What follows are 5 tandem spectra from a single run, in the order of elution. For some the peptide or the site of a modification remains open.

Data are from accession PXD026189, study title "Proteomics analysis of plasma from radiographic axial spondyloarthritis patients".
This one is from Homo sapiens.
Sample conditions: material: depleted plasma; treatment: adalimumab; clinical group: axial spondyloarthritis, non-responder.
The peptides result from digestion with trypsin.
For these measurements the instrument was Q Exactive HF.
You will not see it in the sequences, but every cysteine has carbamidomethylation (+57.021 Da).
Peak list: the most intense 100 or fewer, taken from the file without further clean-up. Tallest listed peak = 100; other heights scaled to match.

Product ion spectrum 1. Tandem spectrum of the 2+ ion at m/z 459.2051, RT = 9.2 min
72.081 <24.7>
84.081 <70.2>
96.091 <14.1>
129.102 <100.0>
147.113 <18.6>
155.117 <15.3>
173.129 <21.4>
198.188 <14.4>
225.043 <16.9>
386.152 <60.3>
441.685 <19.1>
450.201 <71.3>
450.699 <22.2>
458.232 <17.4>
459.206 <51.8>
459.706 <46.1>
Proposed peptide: unassigned

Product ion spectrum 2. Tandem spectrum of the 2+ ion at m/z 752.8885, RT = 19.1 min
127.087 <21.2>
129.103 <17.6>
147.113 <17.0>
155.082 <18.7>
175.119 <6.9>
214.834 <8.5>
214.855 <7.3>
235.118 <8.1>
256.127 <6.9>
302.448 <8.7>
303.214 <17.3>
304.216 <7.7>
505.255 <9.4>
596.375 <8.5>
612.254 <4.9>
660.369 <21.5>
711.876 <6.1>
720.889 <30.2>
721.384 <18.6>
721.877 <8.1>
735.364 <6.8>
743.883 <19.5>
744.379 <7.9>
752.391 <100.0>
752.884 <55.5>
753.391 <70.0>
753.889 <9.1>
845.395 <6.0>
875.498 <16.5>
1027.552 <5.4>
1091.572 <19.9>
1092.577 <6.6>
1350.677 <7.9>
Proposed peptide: unknown

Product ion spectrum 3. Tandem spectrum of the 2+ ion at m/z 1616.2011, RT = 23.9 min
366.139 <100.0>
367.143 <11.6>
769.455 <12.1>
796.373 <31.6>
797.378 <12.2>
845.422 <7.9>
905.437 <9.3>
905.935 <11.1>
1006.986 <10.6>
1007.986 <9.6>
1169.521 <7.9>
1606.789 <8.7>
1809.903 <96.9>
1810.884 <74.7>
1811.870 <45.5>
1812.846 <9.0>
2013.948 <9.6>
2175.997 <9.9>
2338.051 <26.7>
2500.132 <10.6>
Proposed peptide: unknown

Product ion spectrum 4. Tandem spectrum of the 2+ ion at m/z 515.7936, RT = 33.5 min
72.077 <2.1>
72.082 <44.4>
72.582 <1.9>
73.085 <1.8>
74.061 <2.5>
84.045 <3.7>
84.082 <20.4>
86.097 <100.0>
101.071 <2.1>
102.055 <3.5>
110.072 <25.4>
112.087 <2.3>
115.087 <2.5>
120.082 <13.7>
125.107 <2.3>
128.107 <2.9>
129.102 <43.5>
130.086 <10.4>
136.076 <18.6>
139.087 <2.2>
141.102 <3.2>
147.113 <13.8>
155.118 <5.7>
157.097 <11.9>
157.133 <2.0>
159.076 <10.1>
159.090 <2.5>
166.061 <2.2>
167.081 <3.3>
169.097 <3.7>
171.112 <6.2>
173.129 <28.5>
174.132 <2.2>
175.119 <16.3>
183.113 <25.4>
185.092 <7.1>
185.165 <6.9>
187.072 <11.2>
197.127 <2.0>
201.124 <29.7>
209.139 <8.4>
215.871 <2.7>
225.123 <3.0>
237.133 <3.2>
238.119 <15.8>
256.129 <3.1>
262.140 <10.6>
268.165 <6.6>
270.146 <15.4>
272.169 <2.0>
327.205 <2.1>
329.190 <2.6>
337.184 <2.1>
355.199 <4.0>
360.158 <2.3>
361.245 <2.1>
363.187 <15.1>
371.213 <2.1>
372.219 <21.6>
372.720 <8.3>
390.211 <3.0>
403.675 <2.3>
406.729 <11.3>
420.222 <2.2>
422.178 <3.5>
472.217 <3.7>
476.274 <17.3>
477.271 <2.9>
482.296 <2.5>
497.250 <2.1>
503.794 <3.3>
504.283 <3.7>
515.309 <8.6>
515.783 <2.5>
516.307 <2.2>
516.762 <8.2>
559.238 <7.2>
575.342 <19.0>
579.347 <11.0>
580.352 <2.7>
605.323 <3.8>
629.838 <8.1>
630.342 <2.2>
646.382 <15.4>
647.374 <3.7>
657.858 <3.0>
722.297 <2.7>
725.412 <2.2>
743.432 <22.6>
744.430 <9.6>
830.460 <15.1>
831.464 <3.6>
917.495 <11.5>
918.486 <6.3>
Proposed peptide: LSSPAVITDK, probability 0.99
Modified residues: none
Calculated monoisotopic mass: 1029.5706 Da
Source protein: Plasminogen (PLG, P00747)
Residues whose order the peaks leave open: none
Ion assignments:
* 86.097 = imm L/I
* 72.082 = imm V
* 129.102 = y1-H2O+
* 201.124 = b2+
* 173.129 = a2+
* 183.113 = b2-H2O+
* 743.432 = y7+
* 372.219 = y7++
* 84.082 = imm K-NH3
* 575.342 = y5+
* 476.274 = y4+
* 238.119 = internal SPA-H2O
* 270.146 = b3-H2O+
* 646.382 = y6+
* 363.187 = y3+
* 830.460 = y8+
* 147.113 = y1+
* 157.097 = internal SP-CO
* 917.495 = y9+
* 406.729 = y8-H2O++
* 262.140 = y2+
* 130.086 = y1-NH3+
* 744.430 = y7+ isotope
* 372.720 = y7++ isotope
* 185.092 = internal SP
* 268.165 = internal PAV
* 171.112 = internal AV
* 355.199 = internal SPAV
* 169.097 = internal PA
* 831.464 = y8+ isotope
* 167.081 = internal SP-H2O
* 141.102 = internal PA-CO
* 256.129 = internal SPA
* 482.296 = internal PAVIT
* 74.061 = imm T
* 174.132 = a2+ isotope
* 725.412 = y7-H2O+
* 73.085 = imm V isotope

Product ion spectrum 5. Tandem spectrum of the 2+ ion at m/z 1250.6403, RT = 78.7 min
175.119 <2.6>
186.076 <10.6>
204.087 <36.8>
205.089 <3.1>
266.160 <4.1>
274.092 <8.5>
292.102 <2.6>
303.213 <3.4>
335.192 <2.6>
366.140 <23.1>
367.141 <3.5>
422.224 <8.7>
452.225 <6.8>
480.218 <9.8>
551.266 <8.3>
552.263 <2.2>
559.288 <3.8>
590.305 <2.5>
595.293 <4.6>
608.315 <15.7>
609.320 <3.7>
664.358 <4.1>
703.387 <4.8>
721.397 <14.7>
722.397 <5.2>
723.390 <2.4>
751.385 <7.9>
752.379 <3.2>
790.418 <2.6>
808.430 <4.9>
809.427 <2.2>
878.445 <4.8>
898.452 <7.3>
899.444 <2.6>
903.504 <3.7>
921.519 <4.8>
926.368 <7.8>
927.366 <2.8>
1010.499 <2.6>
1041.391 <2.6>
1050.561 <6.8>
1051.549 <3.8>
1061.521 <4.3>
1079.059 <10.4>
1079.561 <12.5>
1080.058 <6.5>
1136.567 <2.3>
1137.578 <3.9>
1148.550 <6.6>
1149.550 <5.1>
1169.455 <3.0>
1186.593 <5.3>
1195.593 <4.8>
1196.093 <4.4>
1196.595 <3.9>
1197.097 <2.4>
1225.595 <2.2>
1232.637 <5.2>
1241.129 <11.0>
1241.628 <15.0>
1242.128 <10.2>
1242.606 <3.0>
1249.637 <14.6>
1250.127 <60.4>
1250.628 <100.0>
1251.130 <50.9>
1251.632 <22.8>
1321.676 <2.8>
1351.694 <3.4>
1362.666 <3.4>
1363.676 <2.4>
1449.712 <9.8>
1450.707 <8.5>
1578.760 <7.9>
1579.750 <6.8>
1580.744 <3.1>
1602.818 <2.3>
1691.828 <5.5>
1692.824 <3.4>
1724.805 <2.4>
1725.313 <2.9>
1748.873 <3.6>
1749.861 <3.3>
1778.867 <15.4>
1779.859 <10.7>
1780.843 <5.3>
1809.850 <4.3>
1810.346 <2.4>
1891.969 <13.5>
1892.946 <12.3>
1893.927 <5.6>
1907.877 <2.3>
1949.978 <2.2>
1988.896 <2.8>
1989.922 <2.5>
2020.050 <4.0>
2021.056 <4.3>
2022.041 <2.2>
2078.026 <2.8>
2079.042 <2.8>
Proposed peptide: no reliable match